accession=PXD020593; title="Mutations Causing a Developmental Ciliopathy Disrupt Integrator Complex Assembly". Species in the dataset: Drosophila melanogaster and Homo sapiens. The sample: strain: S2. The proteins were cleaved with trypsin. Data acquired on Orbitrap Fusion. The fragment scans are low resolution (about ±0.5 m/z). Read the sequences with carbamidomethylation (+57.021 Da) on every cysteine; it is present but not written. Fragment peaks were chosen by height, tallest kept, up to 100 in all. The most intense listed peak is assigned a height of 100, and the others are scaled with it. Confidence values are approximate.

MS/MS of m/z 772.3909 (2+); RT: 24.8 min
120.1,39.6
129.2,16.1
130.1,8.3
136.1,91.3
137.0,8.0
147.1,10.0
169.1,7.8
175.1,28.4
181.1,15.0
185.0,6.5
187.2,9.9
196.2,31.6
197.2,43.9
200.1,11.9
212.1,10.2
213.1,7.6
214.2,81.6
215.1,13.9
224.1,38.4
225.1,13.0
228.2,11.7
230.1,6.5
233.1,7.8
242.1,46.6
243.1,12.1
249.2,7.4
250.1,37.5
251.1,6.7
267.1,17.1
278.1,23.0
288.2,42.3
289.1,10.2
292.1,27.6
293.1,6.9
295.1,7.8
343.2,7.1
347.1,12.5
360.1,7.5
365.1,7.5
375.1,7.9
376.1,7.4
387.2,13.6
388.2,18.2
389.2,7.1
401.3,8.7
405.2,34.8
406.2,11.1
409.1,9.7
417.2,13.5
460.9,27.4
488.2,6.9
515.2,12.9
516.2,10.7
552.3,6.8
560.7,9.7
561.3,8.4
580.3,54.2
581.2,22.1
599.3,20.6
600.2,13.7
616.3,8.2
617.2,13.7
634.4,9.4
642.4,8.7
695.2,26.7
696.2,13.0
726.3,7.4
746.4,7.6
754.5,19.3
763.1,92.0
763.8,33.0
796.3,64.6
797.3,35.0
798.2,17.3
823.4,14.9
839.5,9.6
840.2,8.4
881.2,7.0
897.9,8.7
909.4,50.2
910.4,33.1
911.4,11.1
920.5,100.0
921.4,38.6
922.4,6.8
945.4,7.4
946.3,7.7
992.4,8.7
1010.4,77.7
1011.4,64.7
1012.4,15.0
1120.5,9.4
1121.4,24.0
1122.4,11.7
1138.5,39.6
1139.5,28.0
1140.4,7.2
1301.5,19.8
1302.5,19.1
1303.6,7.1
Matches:
- NYSGSDPPPIDLIR (very strong, 99%)
Modified residues: none; Molecular formula: C68H106N18O23; Precursor mass error: -0.4 ppm; Cleavages seen: 8 of 13; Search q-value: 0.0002; Protein match: Negative elongation factor D (TH1, Q24134); Residues: 303-316; Observed mass: 1542.767 Da
Annotated peaks: 920.5 [y8+] | 763.1 [parent-H2O++] | 136.1 [immonium Y] | 1010.4 [b10-H2O+] | 288.2 [y2+] | 921.4 [y8+ isotope] | 250.1 [a2+] | 405.2 [b4-NH3+] | 175.1 [y1+] | 460.9 [y8++] | 278.1 [b2+] | 823.4 [y7+] | 347.1 [b3-H2O+] | 406.2 [b4-NH3+ isotope] | 401.3 [y3+] | 365.1 [b3+] | 726.3 [y6+]